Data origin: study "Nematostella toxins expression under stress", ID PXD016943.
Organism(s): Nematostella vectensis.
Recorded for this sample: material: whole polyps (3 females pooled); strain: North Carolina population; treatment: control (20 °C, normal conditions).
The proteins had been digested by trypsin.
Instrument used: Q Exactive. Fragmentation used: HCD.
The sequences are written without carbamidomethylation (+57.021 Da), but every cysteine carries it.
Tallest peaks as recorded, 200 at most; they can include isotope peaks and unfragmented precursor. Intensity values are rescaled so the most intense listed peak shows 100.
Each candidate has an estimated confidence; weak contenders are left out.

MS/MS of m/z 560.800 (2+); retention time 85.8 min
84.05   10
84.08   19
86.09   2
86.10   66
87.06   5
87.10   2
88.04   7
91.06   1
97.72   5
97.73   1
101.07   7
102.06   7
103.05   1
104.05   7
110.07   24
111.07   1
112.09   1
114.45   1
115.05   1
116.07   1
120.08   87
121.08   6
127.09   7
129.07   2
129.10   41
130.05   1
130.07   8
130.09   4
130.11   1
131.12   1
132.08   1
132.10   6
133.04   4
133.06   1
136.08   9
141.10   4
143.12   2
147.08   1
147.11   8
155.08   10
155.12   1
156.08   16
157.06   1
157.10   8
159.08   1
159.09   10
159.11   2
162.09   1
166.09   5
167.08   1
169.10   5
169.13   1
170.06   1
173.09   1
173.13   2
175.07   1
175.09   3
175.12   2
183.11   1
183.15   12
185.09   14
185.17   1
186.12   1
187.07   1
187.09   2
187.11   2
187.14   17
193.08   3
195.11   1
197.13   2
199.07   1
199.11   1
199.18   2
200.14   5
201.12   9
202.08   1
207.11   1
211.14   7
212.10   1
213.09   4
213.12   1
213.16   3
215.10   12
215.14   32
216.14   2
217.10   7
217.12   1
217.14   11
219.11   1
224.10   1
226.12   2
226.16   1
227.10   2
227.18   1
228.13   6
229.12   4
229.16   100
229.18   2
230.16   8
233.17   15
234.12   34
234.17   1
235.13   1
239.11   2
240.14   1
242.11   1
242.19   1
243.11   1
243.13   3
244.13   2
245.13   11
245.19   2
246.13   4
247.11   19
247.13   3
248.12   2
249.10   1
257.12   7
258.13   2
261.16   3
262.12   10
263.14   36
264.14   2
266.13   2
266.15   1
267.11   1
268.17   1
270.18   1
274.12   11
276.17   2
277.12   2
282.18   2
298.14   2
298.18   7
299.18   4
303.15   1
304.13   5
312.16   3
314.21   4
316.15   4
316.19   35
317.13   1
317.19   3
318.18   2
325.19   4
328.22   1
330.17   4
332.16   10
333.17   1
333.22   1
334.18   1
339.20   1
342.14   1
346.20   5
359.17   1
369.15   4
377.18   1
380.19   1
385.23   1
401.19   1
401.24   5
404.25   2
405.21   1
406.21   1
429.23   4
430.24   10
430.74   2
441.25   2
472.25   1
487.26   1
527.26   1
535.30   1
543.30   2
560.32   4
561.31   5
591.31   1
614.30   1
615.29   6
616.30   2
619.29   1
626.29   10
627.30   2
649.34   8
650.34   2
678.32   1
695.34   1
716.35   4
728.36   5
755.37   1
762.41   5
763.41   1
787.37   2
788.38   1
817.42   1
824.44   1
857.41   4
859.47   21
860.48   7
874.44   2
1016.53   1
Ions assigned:
y1 147.11
y3 333.22
y4 404.25
y6 649.34
y7 762.41
y8 859.47
y8²⁺ 430.24
b2 262.12
b3 359.17
b4 472.25
y1-H2O 129.10
y1-NH3 130.09
y2-NH3 229.16
y3-NH3 316.19
a1 87.06
a2 234.12
int. SV-CO 159.11
int. SV-H2O 169.10
int. PL-CO 183.15
int. SV 187.11
int. LN-CO 200.14
int. PL 211.14
int. LN 228.13
int. NMA 317.13
int. PLN 325.19
int. PLNMAS 614.30
immonium K-NH3 84.08
immonium L/I 86.10
immonium M 104.05
immonium F 120.08
immonium L/I 13C 87.10
immonium F 13C 121.08
y2-NH3 13C 230.16
a2 13C 235.13
y3-NH3 13C 317.19
y6 13C 650.34
y7 13C 763.41
y8 13C 860.48
First choice: NFPLNMASVK
Match confidence: highly likely
Mods: none; Elemental formula: C50H81N13O14S; Calculated monoisotopic mass: 1119.5747 Da; Precursor neutral mass: 1119.585 Da; Peptide ends: one end was not made by the enzyme